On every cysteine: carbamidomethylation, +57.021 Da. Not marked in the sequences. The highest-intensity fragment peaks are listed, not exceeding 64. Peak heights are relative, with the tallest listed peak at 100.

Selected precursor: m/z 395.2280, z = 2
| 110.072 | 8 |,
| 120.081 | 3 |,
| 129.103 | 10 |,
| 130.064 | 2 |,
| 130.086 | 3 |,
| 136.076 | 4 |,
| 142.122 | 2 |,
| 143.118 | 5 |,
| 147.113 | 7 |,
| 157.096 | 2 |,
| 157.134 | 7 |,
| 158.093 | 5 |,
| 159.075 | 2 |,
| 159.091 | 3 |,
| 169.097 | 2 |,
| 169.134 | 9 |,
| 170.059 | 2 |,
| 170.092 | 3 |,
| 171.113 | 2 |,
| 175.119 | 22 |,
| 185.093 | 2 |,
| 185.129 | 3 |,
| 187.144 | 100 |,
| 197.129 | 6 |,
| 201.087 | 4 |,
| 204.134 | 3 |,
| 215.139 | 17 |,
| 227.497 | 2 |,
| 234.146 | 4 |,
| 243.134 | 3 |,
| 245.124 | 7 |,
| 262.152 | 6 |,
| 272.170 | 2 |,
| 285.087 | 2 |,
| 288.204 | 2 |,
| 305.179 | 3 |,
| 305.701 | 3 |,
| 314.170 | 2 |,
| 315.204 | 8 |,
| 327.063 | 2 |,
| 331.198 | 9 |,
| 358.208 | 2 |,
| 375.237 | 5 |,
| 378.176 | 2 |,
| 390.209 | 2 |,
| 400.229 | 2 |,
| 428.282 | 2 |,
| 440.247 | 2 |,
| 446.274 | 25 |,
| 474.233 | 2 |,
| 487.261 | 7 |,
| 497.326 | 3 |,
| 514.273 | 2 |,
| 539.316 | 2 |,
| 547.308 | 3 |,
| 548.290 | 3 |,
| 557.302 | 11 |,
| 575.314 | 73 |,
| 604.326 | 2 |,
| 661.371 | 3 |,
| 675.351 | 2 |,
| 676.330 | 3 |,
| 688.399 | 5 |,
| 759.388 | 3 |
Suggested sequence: TLEAISR (99%)
Modifications: none; Chemical formula: C33H60N10O12; Mass error: +2.8 ppm; Matched intensity: 66%; Taxon: Bos taurus
Fragment ions: 187.144 (a2) | 575.314 (y5) | 446.274 (y4) | 175.119 (y1) | 215.139 (b2) | 557.302 (y5-H2O) | 245.124 (y2-NH3) | 157.134 (int(AI-CO)) | 197.129 (b2-H2O) | 262.152 (y2) | 375.237 (y3) | 688.399 (y6) | 158.093 (y1-NH3) | 201.087 (int(EA)) | 243.134 (int(LE)) | 185.129 (int(AI)) | 358.208 (y3-NH3) | 314.170 (int(LEA))

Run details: The sample under study is from Bos taurus. Sample details: strain: Holstein; material: rumen epithelium. The protease here was trypsin. Acquisition: HCD on Q Exactive HF.